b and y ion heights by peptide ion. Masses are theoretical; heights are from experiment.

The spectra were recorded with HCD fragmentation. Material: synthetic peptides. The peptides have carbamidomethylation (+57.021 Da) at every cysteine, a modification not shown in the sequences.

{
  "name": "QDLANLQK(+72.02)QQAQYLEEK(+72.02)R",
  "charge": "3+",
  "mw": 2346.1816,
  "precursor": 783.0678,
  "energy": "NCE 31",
  "peak_list": [[175.119,86,"y1"],[244.093,39,"b2"],[357.177,35,"b3"],[373.706,12,"y5 2+"],[375.235,13,"y2"],[428.214,16,"b4"],[455.237,1,"y6 2+"],[504.278,37,"y3"],[542.257,16,"b5"],[554.785,3,"y8 2+"],[620.320,5,"b10 2+"],[633.320,68,"y4"],[655.341,42,"b6"],[655.839,10,"b11 2+"],[746.404,70,"y5"],[782.902,72,"y11 2+"],[903.473,4,"y13 2+"],[909.468,100,"y6"],[983.516,11,"b8"],[1037.526,72,"y7"],[1108.563,40,"y8"],[1111.574,3,"b9"],[1236.622,29,"y9"],[1310.670,3,"b11"],[1364.680,7,"y10"],[1692.855,3,"y12"]]
}

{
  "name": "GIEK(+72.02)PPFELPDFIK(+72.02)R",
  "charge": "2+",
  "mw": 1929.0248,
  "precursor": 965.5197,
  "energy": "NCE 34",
  "peak_list": [[171.113,14,"b2"],[175.119,17,"y1"],[300.155,5,"b3"],[375.235,5,"y2"],[480.779,1,"y7 2+"],[488.319,3,"y3"],[500.271,3,"b4"],[597.324,1,"b5"],[635.388,40,"y4"],[667.361,6,"y10 2+"],[715.888,50,"y11 2+"],[750.414,3,"y5"],[847.467,59,"y6"],[960.551,32,"y7"],[1089.594,17,"y8"],[1236.662,16,"y9"],[1333.715,44,"y10"],[1430.768,100,"y11"],[1630.884,1,"y12"]]
}

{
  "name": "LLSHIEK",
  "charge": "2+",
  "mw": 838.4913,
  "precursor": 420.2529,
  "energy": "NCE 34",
  "peak_list": [[147.113,3,"y1"],[227.175,50,"b2"],[276.155,2,"y2"],[307.169,3,"y5 2+"],[314.207,1,"b3"],[613.330,100,"y5"],[726.414,21,"y6"]]
}

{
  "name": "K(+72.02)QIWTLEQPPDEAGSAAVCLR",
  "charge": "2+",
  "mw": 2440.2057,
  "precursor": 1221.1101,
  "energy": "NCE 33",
  "peak_list": [[175.119,16,"y1"],[288.203,4,"y2"],[329.182,100,"b2"],[442.266,86,"b3"],[628.345,17,"b4"],[729.393,17,"b5"],[833.430,6,"y8"],[842.477,9,"b6"],[971.520,9,"b7"]]
}

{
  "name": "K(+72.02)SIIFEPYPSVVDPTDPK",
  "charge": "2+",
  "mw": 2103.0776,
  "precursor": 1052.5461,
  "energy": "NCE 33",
  "peak_list": [[147.113,3,"y1"],[244.166,21,"y2"],[288.155,51,"b2"],[359.193,43,"y3"],[401.239,19,"b3"],[460.240,16,"y4"],[557.293,100,"y5"],[672.320,44,"y6"],[957.489,6,"y9"]]
}

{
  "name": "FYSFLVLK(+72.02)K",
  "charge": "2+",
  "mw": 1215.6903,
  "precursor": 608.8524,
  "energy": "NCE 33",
  "peak_list": [[147.113,12,"y1"],[311.139,36,"b2"],[347.229,77,"y2"],[398.171,18,"b3"],[460.313,64,"y3"],[559.381,46,"y4"],[672.465,33,"y5"],[819.534,23,"y6"],[906.566,100,"y7"],[1069.629,13,"y8"]]
}

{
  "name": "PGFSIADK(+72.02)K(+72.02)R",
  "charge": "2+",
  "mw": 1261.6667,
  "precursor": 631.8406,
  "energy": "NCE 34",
  "peak_list": [[155.081,33,"b2"],[175.119,100,"y1"],[302.150,11,"b3"],[375.235,5,"y2"],[389.182,12,"b4"],[575.351,13,"y3"],[583.314,12,"y9 2+"],[688.330,11,"b7"],[690.378,10,"y4"],[761.415,21,"y5"],[961.531,15,"y7"],[1165.621,55,"y9"]]
}